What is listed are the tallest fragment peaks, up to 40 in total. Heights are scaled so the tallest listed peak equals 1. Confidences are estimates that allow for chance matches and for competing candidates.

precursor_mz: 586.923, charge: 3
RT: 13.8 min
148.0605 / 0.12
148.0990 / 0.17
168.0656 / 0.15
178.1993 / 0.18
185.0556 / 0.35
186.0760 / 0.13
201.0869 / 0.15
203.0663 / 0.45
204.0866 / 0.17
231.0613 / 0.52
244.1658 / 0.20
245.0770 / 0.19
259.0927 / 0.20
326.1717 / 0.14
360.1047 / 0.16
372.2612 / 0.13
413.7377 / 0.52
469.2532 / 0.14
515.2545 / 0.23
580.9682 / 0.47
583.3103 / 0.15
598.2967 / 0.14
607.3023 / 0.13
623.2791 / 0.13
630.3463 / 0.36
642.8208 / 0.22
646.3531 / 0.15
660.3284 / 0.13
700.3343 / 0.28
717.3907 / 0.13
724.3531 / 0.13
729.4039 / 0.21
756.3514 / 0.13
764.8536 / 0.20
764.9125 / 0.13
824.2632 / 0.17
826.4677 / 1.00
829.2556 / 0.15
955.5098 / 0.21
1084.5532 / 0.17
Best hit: DDEDAEEEPVEEKPK (high)
Molecular formula: C72H111N17O34 | Intensity explained: 62% | Bonds covered: 10 of 14 | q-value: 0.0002 | Source protein: Eukaryotic translation initiation factor 3 subunit J (LOC112281796, A9TBZ8)
Interpreted peaks:
  201.0869 internal AE
  203.0663 a2
  231.0613 b2
  244.1658 y2
  245.0770 internal DE
  259.0927 internal EE
  326.1717 internal EPV
  360.1047 b3
  372.2612 y3
  413.7377 y7++
  469.2532 y8-H2O++
  583.3103 internal PVEEK
  598.2967 y10-H2O++
  607.3023 y10++
  630.3463 y5
  642.8208 y11++
  700.3343 y12++
  764.8536 y13++
  826.4677 y7
  955.5098 y8
  1084.5532 y9

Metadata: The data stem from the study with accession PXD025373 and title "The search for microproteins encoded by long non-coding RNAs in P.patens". Source species: Physcomitrium patens. Peptidomic mass spectrometry of the moss Physcomitrella patens was used to validate translation of small open reading frames predicted in long non-coding RNAs. Endogenous peptide extraction as described previously; LC-MS/MS on a Q Exactive HF. Conditions of this sample: material: gametophore; extract: endogenous peptides. Protease: none. Which instrument and fragmentation? Q Exactive HF and HCD.